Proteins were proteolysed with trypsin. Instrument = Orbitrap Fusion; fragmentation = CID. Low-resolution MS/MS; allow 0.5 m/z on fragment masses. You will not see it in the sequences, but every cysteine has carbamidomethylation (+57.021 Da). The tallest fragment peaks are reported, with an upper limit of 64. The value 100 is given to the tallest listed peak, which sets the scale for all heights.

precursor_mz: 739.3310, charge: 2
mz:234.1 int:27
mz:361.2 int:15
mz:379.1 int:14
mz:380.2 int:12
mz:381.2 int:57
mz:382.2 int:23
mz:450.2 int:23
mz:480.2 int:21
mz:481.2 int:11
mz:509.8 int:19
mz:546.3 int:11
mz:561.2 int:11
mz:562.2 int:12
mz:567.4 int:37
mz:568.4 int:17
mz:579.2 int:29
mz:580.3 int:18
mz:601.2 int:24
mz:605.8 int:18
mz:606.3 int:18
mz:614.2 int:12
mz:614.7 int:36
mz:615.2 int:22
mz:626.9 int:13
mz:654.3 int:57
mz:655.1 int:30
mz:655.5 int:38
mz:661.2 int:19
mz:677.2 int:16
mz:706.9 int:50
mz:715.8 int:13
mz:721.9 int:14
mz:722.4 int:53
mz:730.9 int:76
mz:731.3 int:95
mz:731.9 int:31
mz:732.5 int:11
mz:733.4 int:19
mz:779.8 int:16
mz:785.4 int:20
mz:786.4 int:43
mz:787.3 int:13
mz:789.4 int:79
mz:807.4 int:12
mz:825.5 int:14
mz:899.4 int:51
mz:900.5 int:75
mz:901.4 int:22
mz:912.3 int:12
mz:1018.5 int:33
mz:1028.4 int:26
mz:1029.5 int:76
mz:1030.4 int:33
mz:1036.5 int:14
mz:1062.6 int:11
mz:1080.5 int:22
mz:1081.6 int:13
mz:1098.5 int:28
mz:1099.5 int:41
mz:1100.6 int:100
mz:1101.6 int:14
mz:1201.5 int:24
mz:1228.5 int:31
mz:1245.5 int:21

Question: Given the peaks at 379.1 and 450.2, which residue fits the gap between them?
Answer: The match is alanine (A): gap 71.1, residue mass 71.0.

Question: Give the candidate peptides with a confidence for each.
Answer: YSQAENMSSVFSK
Chance of being right: 99%

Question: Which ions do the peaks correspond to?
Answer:
| m/z | ion |
|---|---|
| 381.2 | y3 |
| 654.3 | y6 |
| 899.4 | y8 |
| 1099.5 | y10 |
| 567.4 | y5 |
| 614.7 | y11^2 |
| 579.2 | b5 |
| 234.1 | y2 |
| 1028.4 | y9 |
| 450.2 | b4 |
| 1080.5 | b10-NH3 |
| 480.2 | y4 |
| 785.4 | y7 |
| 568.4 | y5 iso1 |
| 361.2 | b3-H2O |
| 379.1 | b3 |
| 1081.6 | b10-NH3 iso1 |
| 562.2 | b5-NH3 |
| 561.2 | b5-H2O |